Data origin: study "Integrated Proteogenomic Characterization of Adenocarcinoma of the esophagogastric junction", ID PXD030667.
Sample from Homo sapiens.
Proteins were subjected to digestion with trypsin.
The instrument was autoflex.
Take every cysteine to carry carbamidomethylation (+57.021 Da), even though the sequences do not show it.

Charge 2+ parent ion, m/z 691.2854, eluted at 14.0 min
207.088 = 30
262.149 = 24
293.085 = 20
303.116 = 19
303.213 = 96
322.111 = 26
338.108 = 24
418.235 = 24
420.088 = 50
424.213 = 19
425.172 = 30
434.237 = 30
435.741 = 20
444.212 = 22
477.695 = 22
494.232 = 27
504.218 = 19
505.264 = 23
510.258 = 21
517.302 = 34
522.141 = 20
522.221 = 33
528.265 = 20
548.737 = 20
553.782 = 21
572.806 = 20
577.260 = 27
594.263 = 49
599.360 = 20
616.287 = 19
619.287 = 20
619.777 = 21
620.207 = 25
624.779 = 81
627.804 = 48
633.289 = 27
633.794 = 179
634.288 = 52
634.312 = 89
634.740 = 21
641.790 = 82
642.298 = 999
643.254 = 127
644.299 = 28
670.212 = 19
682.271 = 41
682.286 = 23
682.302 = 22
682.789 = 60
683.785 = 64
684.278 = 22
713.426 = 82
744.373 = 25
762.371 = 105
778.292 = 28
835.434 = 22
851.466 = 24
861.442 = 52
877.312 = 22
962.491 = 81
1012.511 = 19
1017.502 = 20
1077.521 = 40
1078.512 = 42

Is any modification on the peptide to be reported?
Yes, it is modified: phosphorylation on S1.

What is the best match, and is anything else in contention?
S(+79.97)HDTVQEAATSR
Confidence in the match: near certain

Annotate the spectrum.
642.298 -> p-H3PO4++, 762.371 -> y7, 634.312 -> y6, 962.491 -> y9, 682.789 -> p-NH3++, 861.442 -> y8, 420.088 -> b3, 1077.521 -> y10, 522.221 -> b5-H3PO4, 207.088 -> b2-H3PO4, 434.237 -> y4, 322.111 -> b3-H3PO4, 744.373 -> y7-H2O, 620.207 -> b5, 262.149 -> y2, 505.264 -> y5, 682.286 -> p-H2O++, 444.212 -> internal DTVQ, 877.312 -> b7

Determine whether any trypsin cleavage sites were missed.
None.